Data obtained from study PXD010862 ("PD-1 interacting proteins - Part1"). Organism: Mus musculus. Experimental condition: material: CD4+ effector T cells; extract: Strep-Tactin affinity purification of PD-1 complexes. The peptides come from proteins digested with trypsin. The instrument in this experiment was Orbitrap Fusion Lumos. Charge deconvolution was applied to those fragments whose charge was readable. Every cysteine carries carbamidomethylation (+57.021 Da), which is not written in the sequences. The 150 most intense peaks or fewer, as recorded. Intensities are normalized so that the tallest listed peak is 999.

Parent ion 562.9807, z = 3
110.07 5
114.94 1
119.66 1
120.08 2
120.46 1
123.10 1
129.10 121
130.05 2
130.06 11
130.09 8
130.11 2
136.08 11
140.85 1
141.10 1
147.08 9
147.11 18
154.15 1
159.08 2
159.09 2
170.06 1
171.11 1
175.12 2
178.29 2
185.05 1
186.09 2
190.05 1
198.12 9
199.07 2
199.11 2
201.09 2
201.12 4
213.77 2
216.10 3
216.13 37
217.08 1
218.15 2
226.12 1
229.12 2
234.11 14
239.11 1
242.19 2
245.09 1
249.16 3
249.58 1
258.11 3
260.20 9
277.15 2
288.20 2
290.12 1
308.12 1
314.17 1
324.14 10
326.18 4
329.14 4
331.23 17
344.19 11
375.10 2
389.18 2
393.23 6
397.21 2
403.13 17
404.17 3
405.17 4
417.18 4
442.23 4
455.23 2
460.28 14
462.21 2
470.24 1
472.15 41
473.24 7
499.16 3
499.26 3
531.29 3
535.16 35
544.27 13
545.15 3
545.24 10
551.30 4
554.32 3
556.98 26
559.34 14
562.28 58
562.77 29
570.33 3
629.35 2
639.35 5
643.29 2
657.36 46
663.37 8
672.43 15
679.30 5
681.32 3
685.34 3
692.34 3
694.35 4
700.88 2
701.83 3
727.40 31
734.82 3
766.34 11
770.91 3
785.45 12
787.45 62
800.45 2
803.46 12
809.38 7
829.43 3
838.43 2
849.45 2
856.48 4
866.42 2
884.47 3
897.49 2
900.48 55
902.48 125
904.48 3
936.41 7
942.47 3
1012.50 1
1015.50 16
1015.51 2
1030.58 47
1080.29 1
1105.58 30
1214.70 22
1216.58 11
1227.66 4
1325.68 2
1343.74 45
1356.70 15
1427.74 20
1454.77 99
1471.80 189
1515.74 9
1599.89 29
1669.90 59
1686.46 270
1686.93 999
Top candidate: SKQEALKN[+0.9840]DLVEALK
Certainty: 99%
Modifications: deamidation on N8; Calculated mass: 1685.9200 Da; Mass error: +0.2 ppm; Bonds covered: 14 of 14; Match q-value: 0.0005
Annotation:
1686.93	parent
1471.80	y13
902.48	y8
129.10	y1-H2O
1454.77	y13-NH3
787.45	y7
900.48	b8
1030.58	y9
657.36	b6
1343.74	y12
216.13	b2
727.40	y13-H2O++
1599.89	y14
556.98	parent-H2O+++
1214.70	y11
1427.74	b13
147.11	y1
331.23	y3
1015.50	b9
1356.70	b12
672.43	y6
460.28	y4
559.34	y5
544.27	b5
785.45	b7
344.19	b3
198.12	b2-H2O
260.20	y2
663.37	y12-H2O++
130.09	y1-NH3
473.24	b4
393.23	b7++
639.35	b6-H2O
442.23	b8-NH3++
326.18	b3-H2O
1227.66	b11
329.14	int(QEA)
770.91	b14++
884.47	y8-H2O
242.19	y2-H2O
455.23	b4-H2O
800.45	y14++
199.11	b2-NH3
314.17	int(EAL)